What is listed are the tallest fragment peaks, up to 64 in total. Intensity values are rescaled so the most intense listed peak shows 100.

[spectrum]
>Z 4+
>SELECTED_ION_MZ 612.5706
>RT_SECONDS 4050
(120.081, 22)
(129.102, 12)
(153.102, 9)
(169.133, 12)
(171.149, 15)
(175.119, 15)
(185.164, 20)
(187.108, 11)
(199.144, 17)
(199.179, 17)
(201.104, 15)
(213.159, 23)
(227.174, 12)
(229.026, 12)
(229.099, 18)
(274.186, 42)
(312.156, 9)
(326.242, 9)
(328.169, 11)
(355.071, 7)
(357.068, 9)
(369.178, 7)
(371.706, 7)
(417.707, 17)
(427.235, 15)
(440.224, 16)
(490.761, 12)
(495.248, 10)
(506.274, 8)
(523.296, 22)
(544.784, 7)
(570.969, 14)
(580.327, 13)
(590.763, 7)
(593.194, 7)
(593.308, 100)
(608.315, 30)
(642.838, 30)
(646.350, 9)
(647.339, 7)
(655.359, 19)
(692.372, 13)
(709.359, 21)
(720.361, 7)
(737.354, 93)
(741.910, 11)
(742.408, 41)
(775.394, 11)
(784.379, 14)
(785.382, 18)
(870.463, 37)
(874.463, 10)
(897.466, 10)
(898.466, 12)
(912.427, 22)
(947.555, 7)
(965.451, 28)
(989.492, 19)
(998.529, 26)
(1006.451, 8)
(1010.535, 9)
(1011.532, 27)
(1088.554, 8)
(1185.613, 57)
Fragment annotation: 171.149: VV-CO internal; 175.119: y(1); 199.144: VV internal; 201.104: PM-CO internal; 229.099: PM internal; 274.186: y(2); 312.156: PVD internal; 328.169: PMV internal; 369.178: b(7)^2; 417.707: b(8)^2; 427.235: PMVV internal; 440.224: b(4); 495.248: y(8)^2; 544.784: y(9)^2; 570.969: y(15)^3; 593.308: y(10)^2; 608.315: b(6); 642.838: y(11)^2; 646.350: y(5); 692.372: y(12)^2; 709.359: a(7); 737.354: b(7); 741.910: y(13)^2; 775.394: y(6); 874.463: y(7); 965.451: b(9); 989.492: y(8); 1088.554: y(9); 1185.613: y(10)
Candidates:
* RPEGPAEPMVVVPVDVEKEDVR	99%
Modifications: none; Chemical formula: C106H175N29O35S; Calculated monoisotopic mass: 2446.2526 Da; Mass error: +0.3 ppm; Bonds covered: 15 of 21; From protein: Protein-tyrosine kinase 2-beta (PTK2B, Q14289); Residues: 18-39; Neutral mass: 2446.253 Da; Order not shown by the fragments: R1-G4, P5-A6, K18-D20

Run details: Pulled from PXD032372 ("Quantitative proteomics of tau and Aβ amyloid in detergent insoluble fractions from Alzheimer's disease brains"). The biological source of the sample is Homo sapiens. Sample details: material: frontal cortex; clinical group: Alzheimer's disease. Digestion protease: trypsin. Measured on Orbitrap Eclipse (HCD).